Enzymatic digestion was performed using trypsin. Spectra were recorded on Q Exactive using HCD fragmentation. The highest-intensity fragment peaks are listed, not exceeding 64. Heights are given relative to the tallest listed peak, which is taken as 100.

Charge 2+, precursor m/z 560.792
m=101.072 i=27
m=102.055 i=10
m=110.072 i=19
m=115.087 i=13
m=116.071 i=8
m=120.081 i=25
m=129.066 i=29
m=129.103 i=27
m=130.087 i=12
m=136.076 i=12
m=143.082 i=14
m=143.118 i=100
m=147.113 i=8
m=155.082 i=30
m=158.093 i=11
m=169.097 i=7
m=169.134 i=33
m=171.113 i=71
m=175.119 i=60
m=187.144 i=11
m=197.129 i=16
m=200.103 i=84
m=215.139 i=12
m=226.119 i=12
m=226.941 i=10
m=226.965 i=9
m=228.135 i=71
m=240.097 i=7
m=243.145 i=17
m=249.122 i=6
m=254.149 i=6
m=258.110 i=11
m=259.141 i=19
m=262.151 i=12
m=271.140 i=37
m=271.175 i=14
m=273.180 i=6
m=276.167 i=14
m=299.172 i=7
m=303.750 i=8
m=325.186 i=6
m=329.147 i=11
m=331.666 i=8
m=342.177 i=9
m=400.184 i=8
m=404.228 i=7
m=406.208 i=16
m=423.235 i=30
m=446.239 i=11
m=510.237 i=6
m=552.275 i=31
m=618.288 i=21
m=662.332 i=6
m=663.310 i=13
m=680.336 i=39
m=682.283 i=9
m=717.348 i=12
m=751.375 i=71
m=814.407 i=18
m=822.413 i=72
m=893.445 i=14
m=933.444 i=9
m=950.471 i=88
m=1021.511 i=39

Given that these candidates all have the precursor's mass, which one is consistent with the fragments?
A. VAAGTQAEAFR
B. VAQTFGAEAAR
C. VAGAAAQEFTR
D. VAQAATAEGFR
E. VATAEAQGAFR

C, sequence VAGAAAQEFTR. b and y ions that find a matching peak: 6 for A, 8 for B, 13 for C, 8 for D and 4 for E.

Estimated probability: 0.99
Annotation: y1 at 175.119, y2 at 276.167, y3 at 423.235, y4 at 552.275, y5 at 680.336, y6 at 751.375, y7 at 822.413, y8 at 893.445, y9 at 950.471, y10 at 1021.511, b2 at 171.113, b3 at 228.135, b4 at 299.172, y1-NH3 at 158.093, y2-NH3 at 259.141, y3-NH3 at 406.208, y5-H2O at 662.332, y5-NH3 at 663.310, y5-H2O++ at 331.666, y9-NH3 at 933.444, a2 at 143.118, a4 at 271.175, internal AA-CO at 115.087, internal AG at 129.066, internal AA at 143.082, internal AQ at 200.103, internal QE-H2O at 240.097, internal FT at 249.122, internal QE at 258.110, internal AAQ at 271.140, internal AQE at 329.147, internal AAAQ at 342.177, internal AAQE at 400.184, Imm-Q at 101.072, Imm-E at 102.055, Imm-F at 120.081